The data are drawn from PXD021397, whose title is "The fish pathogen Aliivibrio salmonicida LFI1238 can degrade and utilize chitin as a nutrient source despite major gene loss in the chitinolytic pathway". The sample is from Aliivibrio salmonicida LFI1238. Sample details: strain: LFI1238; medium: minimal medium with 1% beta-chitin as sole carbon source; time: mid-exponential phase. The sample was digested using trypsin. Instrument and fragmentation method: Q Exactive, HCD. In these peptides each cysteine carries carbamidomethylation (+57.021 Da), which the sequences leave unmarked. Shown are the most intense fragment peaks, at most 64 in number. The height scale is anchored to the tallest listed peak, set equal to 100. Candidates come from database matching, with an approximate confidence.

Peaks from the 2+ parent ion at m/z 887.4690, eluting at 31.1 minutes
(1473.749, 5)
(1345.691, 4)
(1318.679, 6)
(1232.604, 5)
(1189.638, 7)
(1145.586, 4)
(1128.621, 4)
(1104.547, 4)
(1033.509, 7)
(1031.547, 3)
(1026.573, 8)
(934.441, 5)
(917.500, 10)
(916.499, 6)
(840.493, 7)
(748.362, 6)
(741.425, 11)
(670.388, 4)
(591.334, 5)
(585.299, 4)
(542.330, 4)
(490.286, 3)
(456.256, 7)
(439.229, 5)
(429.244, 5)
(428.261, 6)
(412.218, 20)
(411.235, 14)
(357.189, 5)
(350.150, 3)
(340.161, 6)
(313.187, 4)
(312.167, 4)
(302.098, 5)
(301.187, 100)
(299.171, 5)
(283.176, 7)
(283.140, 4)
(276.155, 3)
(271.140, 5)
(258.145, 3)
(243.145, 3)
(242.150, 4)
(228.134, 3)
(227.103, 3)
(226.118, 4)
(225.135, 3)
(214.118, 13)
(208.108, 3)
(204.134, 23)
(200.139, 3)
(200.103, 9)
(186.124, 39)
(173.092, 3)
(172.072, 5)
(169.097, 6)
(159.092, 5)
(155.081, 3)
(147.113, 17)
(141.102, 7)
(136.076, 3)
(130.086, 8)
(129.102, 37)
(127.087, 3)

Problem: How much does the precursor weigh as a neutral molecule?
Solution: By the relation M = (m/z − 1.00728) × 2, M is 1772.923 Da.

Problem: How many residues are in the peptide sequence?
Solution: Peptide length = 16 residues.

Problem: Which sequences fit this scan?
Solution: GKGNVEYWVAQIQPGK, 0.99

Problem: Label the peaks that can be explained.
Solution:
- y3+, 301.187
- b2+, 186.124
- y1-H2O+, 129.102
- y2+, 204.134
- y4-NH3+, 412.218
- y1+, 147.113
- y4-H2O+, 411.235
- int. NV, 214.118
- y7+, 741.425
- int. AQ, 200.103
- y1-NH3+, 130.086
- y9+, 1026.573
- y10+, 1189.638
- b5+, 456.256
- y3-H2O+, 283.176
- y8+, 840.493
- b9+, 1033.509
- b2-NH3+, 169.097
- y11+, 1318.679
- b4-NH3+, 340.161
- b7+, 748.362
- a5+, 428.261
- immonium W, 159.092
- y4+, 429.244
- b13+, 1473.749
- int. GN, 172.072
- b8+, 934.441
- b4+, 357.189
- int. VAQ, 299.171
- int. GNV, 271.140
- b11+, 1232.604
- b5-NH3+, 439.229
- b6+, 585.299
- y5+, 542.330
- b12+, 1345.691
- int. AQI, 313.187
- int. QI, 242.150
- b10+, 1104.547
- int. QPG, 283.140
- b3-NH3+, 226.118
- y6+, 670.388
- b3-H2O+, 225.135
- int. PG, 155.081
- int. PG-CO, 127.087
- immonium Y, 136.076
- b3+, 243.145
- int. YW, 350.150